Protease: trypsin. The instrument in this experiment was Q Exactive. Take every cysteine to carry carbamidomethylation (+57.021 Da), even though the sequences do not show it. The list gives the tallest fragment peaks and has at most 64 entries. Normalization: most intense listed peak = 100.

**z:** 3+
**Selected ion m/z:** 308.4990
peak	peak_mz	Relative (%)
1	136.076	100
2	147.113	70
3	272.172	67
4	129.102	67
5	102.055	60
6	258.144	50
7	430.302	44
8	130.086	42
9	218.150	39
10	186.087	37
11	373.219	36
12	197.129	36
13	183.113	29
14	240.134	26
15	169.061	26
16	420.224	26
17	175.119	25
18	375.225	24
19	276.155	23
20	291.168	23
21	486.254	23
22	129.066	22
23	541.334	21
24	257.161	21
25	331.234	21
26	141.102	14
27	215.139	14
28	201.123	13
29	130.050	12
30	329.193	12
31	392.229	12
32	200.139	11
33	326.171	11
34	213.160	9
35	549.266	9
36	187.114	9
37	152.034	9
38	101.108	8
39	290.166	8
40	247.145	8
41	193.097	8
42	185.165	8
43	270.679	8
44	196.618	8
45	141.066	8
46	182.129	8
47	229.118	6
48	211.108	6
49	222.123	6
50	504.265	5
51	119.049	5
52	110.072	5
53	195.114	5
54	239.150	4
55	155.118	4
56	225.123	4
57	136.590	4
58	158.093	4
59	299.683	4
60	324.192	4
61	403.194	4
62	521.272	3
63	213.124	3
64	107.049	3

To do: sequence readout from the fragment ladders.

The uncharged mass of the precursor at m/z 308.4990 (3+) is 922.475 Da.

y series, read from the C-terminus, starting from water plus a proton (19.018):
y1 147.113: +128.095 = K
y2 276.155: +129.042 = E
y3 375.225: +99.070 = V
y4 504.265: +129.040 = E
Going from the last y ion to the whole peptide (MH+): 419.22 = a gap of unknown composition

The b ions, taken from the N-terminus, build up from a proton (1.007):
b2 200.139: +199.132 = a gap that could be A + K
b3 257.161: +57.022 = G
b4 420.224: +163.063 = Y
b5 549.266: +129.042 = E
Step from the final b ion to the whole peptide (MH+ - H2O): 356.21 = a gap of unknown composition

Together the steps give <gap 199.132>GYEVEK, with each open stretch written as its mass.

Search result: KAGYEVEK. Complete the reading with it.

The gap of 199.132 is KA, calculated 199.132.
Peptide mass: 922.476 Da (calculated).

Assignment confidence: near certain
Fragment ions: 147.11 [y1]; 276.16 [y2]; 375.23 [y3]; 504.27 [y4]; 200.14 [b2]; 257.16 [b3]; 420.22 [b4]; 549.27 [b5]; 129.10 [y1-H2O]; 130.09 [y1-NH3]; 258.14 [y2-H2O]; 486.25 [y4-H2O]; 182.13 [b2-H2O]; 183.11 [b2-NH3]; 239.15 [b3-H2O]; 240.13 [b3-NH3]; 403.19 [b4-NH3]; 101.11 [a1]; 392.23 [a4]; 521.27 [a5]; 102.06 [Imm-E]; 136.08 [Imm-Y]